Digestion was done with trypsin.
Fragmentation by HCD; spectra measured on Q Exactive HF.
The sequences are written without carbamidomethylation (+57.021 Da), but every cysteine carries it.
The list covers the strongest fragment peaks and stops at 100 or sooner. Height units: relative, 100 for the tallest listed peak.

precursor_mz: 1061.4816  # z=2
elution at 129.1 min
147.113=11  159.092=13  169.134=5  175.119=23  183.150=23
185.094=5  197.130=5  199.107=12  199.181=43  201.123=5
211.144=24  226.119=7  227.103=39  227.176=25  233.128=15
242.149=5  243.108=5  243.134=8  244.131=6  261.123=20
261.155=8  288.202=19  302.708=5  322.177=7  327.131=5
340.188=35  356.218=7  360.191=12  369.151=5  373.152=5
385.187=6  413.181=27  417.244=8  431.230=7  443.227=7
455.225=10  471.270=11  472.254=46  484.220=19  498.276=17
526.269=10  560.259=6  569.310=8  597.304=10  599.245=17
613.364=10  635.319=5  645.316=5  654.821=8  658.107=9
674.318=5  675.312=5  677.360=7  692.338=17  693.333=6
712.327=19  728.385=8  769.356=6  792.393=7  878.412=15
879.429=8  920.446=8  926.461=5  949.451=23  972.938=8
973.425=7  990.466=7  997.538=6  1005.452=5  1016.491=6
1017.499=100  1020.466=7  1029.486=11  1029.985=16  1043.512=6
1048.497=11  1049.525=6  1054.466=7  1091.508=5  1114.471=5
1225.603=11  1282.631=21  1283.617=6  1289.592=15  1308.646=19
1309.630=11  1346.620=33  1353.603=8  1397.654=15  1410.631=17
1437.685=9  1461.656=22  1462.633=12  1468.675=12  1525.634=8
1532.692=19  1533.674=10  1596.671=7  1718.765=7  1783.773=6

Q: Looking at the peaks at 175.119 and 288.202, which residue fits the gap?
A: The interval measures 113.083 and matches leucine or isoleucine (L/I), residue mass 113.084.

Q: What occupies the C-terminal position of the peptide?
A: Arginine (R)

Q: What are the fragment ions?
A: 159.092 [immonium W], 175.119 [y1], 183.150 [a2], 211.144 [b2], 288.202 [y2], 322.177 [b3-H2O], 340.188 [b3], 356.218 [int. IEL], 373.152 [int. WAD], 413.181 [int. PEW], 417.244 [y3], 484.220 [int. PEWA], 526.269 [b4], 569.310 [a5], 597.304 [b5], 599.245 [int. PEWAD], 613.364 [y5-CH4SO], 677.360 [y5], 712.327 [b6], 769.356 [b7], 792.393 [y6], 949.451 [b9-H2O], 1054.466 [y8], 1091.508 [y9-CH4SO], 1346.620 [y12-CH4SO], 1353.603 [y11], 1410.631 [y12], 1461.656 [y13-CH4SO], 1525.634 [y13], 1532.692 [y14-CH4SO], 1596.671 [y14], 1718.765 [y15-CH4SO]

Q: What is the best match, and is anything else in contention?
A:
1. LPEWADGPTTM(ox)DDM(ox)IELR (99%)

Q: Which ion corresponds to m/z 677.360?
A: Ion y5 is the peak at m/z 677.360: the last 5 residues (MIELR), charge 1+.

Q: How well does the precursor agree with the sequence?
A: From the calculated m/z, 1061.4770, an error of +4.3 ppm follows.